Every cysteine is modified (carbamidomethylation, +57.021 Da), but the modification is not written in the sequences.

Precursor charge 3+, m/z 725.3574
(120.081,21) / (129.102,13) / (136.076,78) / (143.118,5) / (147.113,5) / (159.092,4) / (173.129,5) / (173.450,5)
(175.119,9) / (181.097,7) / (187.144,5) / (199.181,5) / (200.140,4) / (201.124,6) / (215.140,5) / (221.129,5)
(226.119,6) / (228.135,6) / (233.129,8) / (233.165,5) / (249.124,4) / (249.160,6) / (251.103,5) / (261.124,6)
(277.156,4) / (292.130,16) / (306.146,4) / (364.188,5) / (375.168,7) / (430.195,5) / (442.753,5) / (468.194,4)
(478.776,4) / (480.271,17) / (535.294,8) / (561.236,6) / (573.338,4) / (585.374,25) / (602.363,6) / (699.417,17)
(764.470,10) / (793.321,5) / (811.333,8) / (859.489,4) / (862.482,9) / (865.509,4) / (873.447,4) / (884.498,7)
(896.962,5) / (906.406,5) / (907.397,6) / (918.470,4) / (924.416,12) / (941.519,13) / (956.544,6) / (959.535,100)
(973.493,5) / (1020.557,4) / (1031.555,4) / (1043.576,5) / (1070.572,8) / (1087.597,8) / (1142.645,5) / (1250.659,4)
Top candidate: MSENVSYLYQPYNPSILR
Conf.: 99%
Other candidates: none close
PTMs: none | Intensity explained: 68% | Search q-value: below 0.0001 | Precursor neutral mass: 2173.050 Da
Fragment ions:
136.076  imm. Y
173.129  int. SI-CO
175.119  y1
201.124  int. SI
226.119  int. QP
233.129  int. PY-CO
249.160  int. YL-CO
251.103  int. SY
261.124  int. PY
277.156  int. YL
292.130  int. YQ
364.188  int. SYL
375.168  int. PYN
430.195  int. SENV
480.271  y8++
535.294  y9-H2O++
561.236  b5
585.374  y5
699.417  y6
793.321  b7-H2O
811.333  b7
862.482  y7
906.406  b8-H2O
907.397  b8-NH3
924.416  b8
941.519  y8-H2O
959.535  y8
1070.572  y9-NH3
1087.597  y9
1250.659  y10

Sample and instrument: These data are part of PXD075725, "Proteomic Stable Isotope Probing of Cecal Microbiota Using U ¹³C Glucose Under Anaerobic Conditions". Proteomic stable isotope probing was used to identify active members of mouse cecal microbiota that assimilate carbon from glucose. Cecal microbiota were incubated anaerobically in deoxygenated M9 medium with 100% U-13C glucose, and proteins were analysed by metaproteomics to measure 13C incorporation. Sample conditions: organism: mouse cecal microbiota; treatment: 100% U-13C glucose labelling; medium: deoxygenated M9 medium with 0.3 g/L sodium thioglycolate; setting: anaerobic incubation. Digestion was done with trypsin. Instrument and fragmentation method: Orbitrap Fusion Lumos, HCD.